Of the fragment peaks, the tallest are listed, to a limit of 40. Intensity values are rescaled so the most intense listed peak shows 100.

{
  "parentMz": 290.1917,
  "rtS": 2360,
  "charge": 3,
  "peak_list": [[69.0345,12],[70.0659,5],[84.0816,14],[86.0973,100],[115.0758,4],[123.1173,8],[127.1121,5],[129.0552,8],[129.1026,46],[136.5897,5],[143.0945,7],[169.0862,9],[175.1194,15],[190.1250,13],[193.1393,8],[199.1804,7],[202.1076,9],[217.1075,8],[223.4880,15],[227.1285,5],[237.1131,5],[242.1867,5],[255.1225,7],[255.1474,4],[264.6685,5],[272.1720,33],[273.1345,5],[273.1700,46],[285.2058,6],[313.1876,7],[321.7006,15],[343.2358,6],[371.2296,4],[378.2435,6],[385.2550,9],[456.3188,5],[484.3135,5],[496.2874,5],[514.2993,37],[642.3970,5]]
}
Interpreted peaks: {"Imm-P": 70.0659, "Imm-K-NH3": 84.0816, "Imm-L/I": 86.0973, "y2++": 136.5897, "y1+": 175.1194, "a2+": 199.1804, "internal-LK": 242.1867, "y2-NH3+": 255.1474, "y2+": 272.1720, "y5-NH3++": 313.1876, "y5++": 321.7006, "internal-LKE": 371.2296, "y6++": 378.2435, "y3+": 385.2550, "a4+": 456.3188, "b4+": 484.3135, "y4-H2O+": 496.2874, "y4+": 514.2993, "y5+": 642.3970}
ID: LLKELPR - 99%
PTMs: none
Formula: C40H73N11O10
Mass error: -1.1 ppm
Cleavages seen: 6 of 6
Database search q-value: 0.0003
Protein match: PDZ domain-containing protein GIPC1 (GIPC1, O14908)
Position in protein: 197-203
Residues the ladder does not order: none

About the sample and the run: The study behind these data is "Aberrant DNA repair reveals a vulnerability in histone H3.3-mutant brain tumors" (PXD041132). This sample is of Homo sapiens origin. Conditions of this sample: strain: U2OS; material: cells (histone gel bands from total extract). Digestion protease: trypsin. Precursors were fragmented using HCD; instrument: Q Exactive HF.